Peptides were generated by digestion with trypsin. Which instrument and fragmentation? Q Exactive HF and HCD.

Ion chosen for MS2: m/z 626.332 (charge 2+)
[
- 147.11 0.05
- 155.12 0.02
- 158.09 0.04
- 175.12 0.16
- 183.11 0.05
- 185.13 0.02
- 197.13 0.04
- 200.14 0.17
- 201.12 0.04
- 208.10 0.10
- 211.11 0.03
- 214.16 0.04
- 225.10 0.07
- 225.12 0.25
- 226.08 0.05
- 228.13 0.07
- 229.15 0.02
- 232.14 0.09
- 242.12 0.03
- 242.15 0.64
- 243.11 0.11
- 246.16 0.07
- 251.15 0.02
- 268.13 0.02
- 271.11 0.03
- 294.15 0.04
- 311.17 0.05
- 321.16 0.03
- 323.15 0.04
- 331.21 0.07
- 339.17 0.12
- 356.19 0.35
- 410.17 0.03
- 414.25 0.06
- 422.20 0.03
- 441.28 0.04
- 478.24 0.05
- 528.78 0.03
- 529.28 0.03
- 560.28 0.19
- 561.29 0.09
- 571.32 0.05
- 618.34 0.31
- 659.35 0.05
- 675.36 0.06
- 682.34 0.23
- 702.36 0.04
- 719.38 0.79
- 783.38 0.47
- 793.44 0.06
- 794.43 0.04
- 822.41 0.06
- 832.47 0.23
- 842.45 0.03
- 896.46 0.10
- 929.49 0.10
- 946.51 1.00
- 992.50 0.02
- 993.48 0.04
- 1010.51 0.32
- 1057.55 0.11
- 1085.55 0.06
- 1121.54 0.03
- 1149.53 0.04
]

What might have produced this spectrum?
LQNITGFM[+15.9949]VGR
Probability: 99%

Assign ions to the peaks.
y1-NH3	158.09
y1	175.12
a2	214.16
b2-NH3	225.12
y2	232.14
b2	242.15
y3	331.21
b3-NH3	339.17
b3	356.19
y4-CH4SO	414.25
y4	478.24
y6-CH4SO	618.34
y6	682.34
y7-CH4SO	719.38
y7	783.38
y8-CH4SO	832.47
y8	896.46
y9-CH4SO	946.51
y9-H2O	992.50
y9-NH3	993.48
y9	1010.51
y10-NH3	1121.54

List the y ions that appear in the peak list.
y1, y2, y3, y4, y6, y7, y8 and y9.

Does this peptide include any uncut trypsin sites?
No missed sites.

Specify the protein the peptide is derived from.
Methylcrotonoyl-CoA carboxylase beta chain, mitochondrial (MCCC2, Q9HCC0), residues 401 to 411.